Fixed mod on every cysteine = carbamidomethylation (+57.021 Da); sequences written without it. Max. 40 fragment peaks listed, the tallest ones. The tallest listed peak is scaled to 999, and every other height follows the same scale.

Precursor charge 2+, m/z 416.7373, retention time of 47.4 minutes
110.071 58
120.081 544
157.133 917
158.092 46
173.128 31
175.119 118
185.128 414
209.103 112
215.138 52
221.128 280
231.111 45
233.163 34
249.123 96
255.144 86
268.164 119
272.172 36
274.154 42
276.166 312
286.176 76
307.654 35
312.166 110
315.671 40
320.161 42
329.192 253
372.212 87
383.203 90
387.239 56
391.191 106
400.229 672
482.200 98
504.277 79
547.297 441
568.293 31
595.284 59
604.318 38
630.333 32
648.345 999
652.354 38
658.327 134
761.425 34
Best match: ALTFAGPR
Confidence: 99%
Error: -0.3 ppm | Intensity explained: 83% | Backbone bonds with an ion: 7 of 7 | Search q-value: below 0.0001 | From protein: NmrA-like domain-containing protein (AXG93_2139s1110, A0A176WK64) | Residues: 294-301 | Species: Marchantia polymorpha | Observed mass: 831.460 Da | Residues the ladder does not order: none
Annotation: 175.119 [y1]; 272.172 [y2]; 329.192 [y3]; 400.229 [y4]; 547.297 [y5]; 274.154 [y5^2]; 648.345 [y6]; 761.425 [y7]; 185.128 [b2]; 286.176 [b3]; 504.277 [b5]; 158.092 [y1-NH3]; 255.144 [y2-NH3]; 312.166 [y3-NH3]; 383.203 [y4-NH3]; 630.333 [y6-H2O]; 315.671 [y6-H2O^2]; 372.212 [y7-H2O^2]; 268.164 [b3-H2O]; 157.133 [a2]; 215.138 [int LT]; 221.128 [int TF-CO]; 231.111 [int TF-H2O]; 249.123 [int TF]; 320.161 [int TFA]; 120.081 [immonium F]

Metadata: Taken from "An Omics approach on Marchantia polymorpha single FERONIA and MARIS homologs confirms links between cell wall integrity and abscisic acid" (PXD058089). Taxonomy: Marchantia polymorpha. Recorded for this sample: run type: fraction series; material: thallus with rhizoids; pooled conditions: Tak-1, Tak-2, Mpfer-1, Mpmri-1; extract: strong cation exchange fractionation; fraction: SCX fraction 8. The peptides result from digestion with trypsin. Instrument: Q Exactive Plus; fragmentation: HCD.